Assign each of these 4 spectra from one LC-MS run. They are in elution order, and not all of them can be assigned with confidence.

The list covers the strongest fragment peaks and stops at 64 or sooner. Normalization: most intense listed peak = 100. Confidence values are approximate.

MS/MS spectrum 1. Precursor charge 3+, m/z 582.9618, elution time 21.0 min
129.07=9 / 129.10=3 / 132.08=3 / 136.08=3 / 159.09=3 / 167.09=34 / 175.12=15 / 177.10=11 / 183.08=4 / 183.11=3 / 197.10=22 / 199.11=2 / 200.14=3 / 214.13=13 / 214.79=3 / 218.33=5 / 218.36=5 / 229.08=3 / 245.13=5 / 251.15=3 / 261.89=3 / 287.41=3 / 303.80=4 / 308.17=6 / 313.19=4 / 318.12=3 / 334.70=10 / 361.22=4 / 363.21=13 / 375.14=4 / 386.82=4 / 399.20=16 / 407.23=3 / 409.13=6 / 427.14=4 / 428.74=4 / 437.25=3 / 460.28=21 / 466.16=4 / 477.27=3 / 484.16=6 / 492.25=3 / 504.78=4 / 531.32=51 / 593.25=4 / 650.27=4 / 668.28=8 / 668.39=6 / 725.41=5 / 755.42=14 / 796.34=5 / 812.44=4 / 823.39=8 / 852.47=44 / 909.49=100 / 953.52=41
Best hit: (cam)-EC(cam)HLAQVPSHAVVSR, 50%; alternatively EC(cam)H(cam)LAQVPSHAVVSR, 5%; alternatively EC(cam)HLAQVPSH(cam)AVVSR, 5%; alternatively another sequence or form, 40%
The fragments leave the site open.
Ions assigned, taking the likeliest candidate: 175.12 -> y1, 245.13 -> y2-NH3, 308.17 -> int HAV, 334.70 -> y6²⁺, 361.22 -> y3, 460.28 -> y4, 484.16 -> b3, 492.25 -> int PSHAV, 531.32 -> y5, 650.27 -> b5-H2O, 668.28 -> b5, 668.39 -> y6, 755.42 -> y7, 796.34 -> b6, 852.47 -> y8

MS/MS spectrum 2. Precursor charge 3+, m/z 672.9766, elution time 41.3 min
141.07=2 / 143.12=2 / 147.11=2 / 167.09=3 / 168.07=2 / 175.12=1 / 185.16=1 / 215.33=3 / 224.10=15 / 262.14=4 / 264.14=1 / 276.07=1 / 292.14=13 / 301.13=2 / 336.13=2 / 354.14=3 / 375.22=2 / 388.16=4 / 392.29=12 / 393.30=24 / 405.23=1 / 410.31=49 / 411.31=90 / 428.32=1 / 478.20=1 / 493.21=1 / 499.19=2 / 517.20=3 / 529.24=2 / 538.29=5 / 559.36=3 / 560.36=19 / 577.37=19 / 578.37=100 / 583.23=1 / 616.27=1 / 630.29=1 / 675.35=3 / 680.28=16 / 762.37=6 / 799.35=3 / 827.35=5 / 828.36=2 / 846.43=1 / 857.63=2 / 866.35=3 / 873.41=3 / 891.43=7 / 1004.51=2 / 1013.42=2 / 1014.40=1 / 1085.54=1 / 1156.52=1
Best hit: (cam)-ADPHLC(cam)DFLESHYLDK, 25%; alternatively ADPH(cam)LC(cam)DFLESHYLDK, 10%; alternatively another sequence or form, 65%
The fragments leave the site open.
Ions assigned, taking the likeliest candidate: 147.11 -> y1, 262.14 -> y2, 375.22 -> y3, 478.20 -> b4, 538.29 -> y4, 630.29 -> y15³⁺, 675.35 -> y5, 762.37 -> y6, 866.35 -> b7, 873.41 -> y7-H2O, 891.43 -> y7, 1004.51 -> y8, 1013.42 -> b8

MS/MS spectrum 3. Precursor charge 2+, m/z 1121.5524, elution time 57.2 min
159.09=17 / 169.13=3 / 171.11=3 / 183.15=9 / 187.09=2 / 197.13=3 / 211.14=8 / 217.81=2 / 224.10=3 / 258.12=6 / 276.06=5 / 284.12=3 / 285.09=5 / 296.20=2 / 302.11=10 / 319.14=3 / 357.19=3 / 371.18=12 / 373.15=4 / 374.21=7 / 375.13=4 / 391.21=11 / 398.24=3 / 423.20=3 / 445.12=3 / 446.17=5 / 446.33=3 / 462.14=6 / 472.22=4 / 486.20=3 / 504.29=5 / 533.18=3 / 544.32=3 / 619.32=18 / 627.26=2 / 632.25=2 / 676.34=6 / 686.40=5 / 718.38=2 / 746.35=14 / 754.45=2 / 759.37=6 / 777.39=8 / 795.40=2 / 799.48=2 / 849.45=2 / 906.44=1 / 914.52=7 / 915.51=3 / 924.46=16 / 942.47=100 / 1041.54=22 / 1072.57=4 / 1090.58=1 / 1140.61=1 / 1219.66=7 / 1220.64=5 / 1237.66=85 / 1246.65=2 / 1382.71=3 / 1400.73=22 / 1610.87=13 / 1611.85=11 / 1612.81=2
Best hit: VAWDC(cam)PIYPVVPVH(cam)LDGTF, 65%; alternatively VAWDC(cam)PIYPVVPVHLD(cam)GTF, 5%; alternatively another sequence or form, 30%
The fragments leave the site open.
Ions assigned, taking the likeliest candidate: 159.09 -> immonium W, 169.13 -> int PV-CO, 171.11 -> b2, 183.15 -> int PI-CO, 197.13 -> int PV, 211.14 -> int PI, 258.12 -> int AW, 276.06 -> int DC(cam), 296.20 -> int PVV, 302.11 -> int WD, 357.19 -> b3, 371.18 -> int C(cam)PI, 373.15 -> int AWD, 374.21 -> int PIY, 391.21 -> int PVH(cam), 423.20 -> int H(cam)LD, 462.14 -> int WDC(cam), 472.22 -> b4, 486.20 -> int DC(cam)PI, 504.29 -> int PVH(cam)L, 533.18 -> int AWDC(cam), 619.32 -> int PVH(cam)LD, 632.25 -> b5, 676.34 -> int PVH(cam)LDG, 686.40 -> int PVVPVH(cam), 746.35 -> y6, 924.46 -> y8-H2O, 942.47 -> y8, 1041.54 -> y9, 1140.61 -> y10, 1219.66 -> y11-H2O, 1237.66 -> y11, 1382.71 -> y12-H2O, 1400.73 -> y12, 1610.87 -> y14

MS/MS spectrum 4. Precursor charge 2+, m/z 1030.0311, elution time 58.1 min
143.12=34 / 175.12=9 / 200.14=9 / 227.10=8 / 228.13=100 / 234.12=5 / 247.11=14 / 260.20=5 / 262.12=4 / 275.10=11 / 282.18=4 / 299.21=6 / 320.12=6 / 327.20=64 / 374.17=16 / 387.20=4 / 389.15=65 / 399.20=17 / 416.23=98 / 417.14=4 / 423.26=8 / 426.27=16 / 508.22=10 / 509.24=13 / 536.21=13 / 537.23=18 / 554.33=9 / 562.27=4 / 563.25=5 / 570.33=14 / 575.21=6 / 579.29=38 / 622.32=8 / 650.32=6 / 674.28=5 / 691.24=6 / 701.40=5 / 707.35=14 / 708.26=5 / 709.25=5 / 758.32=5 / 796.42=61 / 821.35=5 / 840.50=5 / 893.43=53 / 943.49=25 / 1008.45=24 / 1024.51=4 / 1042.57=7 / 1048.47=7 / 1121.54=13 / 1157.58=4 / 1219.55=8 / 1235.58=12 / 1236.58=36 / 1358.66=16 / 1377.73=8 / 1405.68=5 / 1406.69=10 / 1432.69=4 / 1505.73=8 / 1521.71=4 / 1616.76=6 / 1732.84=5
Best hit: (cam)-IGVVQFSNDVFPEFYLK, 75%; alternatively another sequence or form, 25%
Ions assigned: 143.12 -> a1, 200.14 -> a2, 227.10 -> int PE, 228.13 -> b2, 260.20 -> y2, 299.21 -> a3, 327.20 -> b3, 374.17 -> int FPE, 423.26 -> y3, 426.27 -> b4, 554.33 -> b5, 570.33 -> y4, 650.32 -> int PEFYL, 701.40 -> b6, 796.42 -> y6, 943.49 -> y7, 1042.57 -> y8, 1157.58 -> y9, 1358.66 -> y11, 1505.73 -> y12, 1616.76 -> y13-NH3, 1732.84 -> y14

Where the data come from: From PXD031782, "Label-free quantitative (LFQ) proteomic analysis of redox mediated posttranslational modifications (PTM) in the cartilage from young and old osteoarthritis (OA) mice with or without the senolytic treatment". Taxon: Mus musculus. Sample details: strain: C57BL/6; material: knee joint cartilage; health: osteoarthritis (anterior cruciate ligament transection). Enzyme used for proteolysis: trypsin. These spectra were measured on Q Exactive HF.